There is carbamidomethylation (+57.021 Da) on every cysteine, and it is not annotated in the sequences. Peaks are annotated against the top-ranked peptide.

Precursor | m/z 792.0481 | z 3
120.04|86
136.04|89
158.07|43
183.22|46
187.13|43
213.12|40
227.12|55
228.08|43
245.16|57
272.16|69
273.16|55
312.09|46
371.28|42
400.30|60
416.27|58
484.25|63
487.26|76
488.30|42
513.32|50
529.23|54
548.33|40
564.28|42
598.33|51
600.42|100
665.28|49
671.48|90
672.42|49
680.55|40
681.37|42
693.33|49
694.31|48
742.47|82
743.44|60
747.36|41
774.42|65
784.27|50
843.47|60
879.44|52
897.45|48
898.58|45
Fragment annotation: no ion series assigned
Assignment: unknown
Precursor neutral mass: 2373.122 Da

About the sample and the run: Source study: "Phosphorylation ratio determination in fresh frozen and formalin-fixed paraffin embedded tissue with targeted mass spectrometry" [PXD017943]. This sample is of Homo sapiens origin. Experimental condition: material: fresh frozen brain tissue; clinical group: normal brain. MS/MS acquired on Orbitrap Fusion Lumos. The fragment scans are low resolution (about ±0.5 m/z).